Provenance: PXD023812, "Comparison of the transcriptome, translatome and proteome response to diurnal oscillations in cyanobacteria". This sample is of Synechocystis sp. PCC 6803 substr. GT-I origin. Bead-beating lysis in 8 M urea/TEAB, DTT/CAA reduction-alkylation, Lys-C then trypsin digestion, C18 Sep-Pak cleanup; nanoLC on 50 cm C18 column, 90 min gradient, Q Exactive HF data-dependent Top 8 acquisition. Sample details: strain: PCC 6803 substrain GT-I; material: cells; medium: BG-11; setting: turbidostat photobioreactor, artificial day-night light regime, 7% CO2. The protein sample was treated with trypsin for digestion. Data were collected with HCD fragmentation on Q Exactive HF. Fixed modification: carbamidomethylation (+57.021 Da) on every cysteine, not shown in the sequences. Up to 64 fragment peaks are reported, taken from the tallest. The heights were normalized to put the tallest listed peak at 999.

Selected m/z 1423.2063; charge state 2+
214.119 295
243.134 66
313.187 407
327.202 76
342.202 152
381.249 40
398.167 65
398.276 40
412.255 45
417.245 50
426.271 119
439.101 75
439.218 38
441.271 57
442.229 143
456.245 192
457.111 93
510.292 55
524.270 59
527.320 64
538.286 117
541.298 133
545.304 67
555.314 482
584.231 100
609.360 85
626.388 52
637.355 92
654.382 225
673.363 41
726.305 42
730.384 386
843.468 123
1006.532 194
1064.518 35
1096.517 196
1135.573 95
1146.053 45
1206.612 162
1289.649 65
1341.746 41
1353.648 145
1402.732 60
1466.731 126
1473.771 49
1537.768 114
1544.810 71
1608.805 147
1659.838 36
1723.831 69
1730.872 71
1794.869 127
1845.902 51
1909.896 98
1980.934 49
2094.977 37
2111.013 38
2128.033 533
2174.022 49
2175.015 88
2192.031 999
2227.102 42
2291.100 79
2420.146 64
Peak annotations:
2192.031  y20
2128.033  y20-CH4SO
555.314  b5
313.187  b3
730.384  y6
214.119  b2
654.382  b6
1096.517  y20++
1006.532  y8
456.245  internal NVIE
1206.612  y10
342.202  internal VIE
1608.805  y14
1353.648  y11
1794.869  y16
1466.731  y12
843.468  y7
426.271  b4
538.286  b5-NH3
1537.768  y13
584.231  internal PNADAD
1909.896  y17
1135.573  y9
637.355  b6-NH3
2175.015  y20-NH3
2291.100  y21
327.202  internal NVI
1544.810  y14-CH4SO
1730.872  y16-CH4SO
1723.831  y15
545.304  y4
243.134  internal IE
1289.649  y11-CH4SO
398.167  internal PNAD
527.320  a5
2420.146  y22
1402.732  y12-CH4SO
441.271  internal VIEV
626.388  a6
1845.902  y17-CH4SO
417.245  y3
2174.022  y20-H2O
1980.934  y18
1473.771  y13-CH4SO
1146.053  y21++
2227.102  y21-CH4SO
673.363  y5
398.276  a4
2094.977  y19
1659.838  y15-CH4SO
1064.518  y20-CH4SO++
Best hit: VNVIEVPNADADAALM[Oxidation]AEYIGQQLER (99%)
Modified residues: oxidation on M16
Theoretical neutral mass: 2844.3964 Da
Protein match: Small ribosomal subunit protein uS3 (rpsC, P73314)
Location: 103-128
Observed mass: 2844.398 Da
Order taken from the database: V1-N2, L24-R26